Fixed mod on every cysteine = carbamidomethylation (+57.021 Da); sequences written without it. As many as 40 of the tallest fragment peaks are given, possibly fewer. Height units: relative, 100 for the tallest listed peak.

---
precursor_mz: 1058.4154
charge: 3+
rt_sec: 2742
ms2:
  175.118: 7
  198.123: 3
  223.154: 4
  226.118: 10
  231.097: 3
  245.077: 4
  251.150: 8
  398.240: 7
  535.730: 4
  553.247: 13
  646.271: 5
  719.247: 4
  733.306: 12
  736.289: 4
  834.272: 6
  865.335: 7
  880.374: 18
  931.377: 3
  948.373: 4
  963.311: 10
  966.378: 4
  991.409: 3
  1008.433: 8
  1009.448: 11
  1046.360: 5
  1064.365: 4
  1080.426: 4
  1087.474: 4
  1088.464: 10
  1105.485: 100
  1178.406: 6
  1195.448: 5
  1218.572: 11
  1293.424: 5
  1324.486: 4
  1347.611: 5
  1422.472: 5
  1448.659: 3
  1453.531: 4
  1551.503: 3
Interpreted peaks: y1 = 175.118, y5 = 646.271, y6 = 733.306, y7 = 880.374, y8 = 1008.433, y9 = 1105.485, y9++ = 553.247, y10 = 1218.572, y11 = 1347.611, y12 = 1448.659, b2 = 251.150, b6 = 719.247, b7 = 834.272, b8 = 963.311, b9 = 1064.365, b10 = 1178.406, b11 = 1293.424, b12 = 1422.472, b13 = 1551.503, y8-NH3 = 991.409, y9-H2O = 1087.474, y9-NH3 = 1088.464, b7-H3PO4 = 736.289, b8-H3PO4 = 865.335, b9-H3PO4 = 966.378, b10-H3PO4 = 1080.426, b11-H3PO4 = 1195.448, b12-H3PO4 = 1324.486, b13-H3PO4 = 1453.531, a2 = 223.154, int. PQ-CO = 198.123, int. PQ = 226.118, int. ET = 231.097, int. ED = 245.077
Ranked matches:
  HLGS[Phospho]EDDETNDEESSTEIPQFSSCSHR (secure)
Mods: phosphorylation on S4; Calculated monoisotopic mass: 3172.2201 Da; Intensity explained: 90%; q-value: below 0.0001; From protein: Microtubule-associated serine/threonine-protein kinase 3 (Mast3, Q3U214); Precursor neutral mass: 3172.224 Da; Stretches of unproven order: H1-L2, G3-D6, S23-H26

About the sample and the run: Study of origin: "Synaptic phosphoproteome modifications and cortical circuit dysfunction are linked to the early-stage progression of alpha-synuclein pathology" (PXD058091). The sample derives from Mus musculus. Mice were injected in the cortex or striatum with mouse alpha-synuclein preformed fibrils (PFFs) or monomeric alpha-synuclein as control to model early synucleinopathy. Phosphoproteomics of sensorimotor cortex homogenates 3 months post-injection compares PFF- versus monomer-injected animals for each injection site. The sample: strain: C57; material: sensorimotor cortex homogenate; treatment: alpha-synuclein preformed fibrils; time: 3 months post-injection; extract: phosphopeptide enrichment (PolyMAC). Protein cleavage by trypsin. Spectra were acquired by HCD fragmentation; the instrument was Orbitrap Fusion Lumos.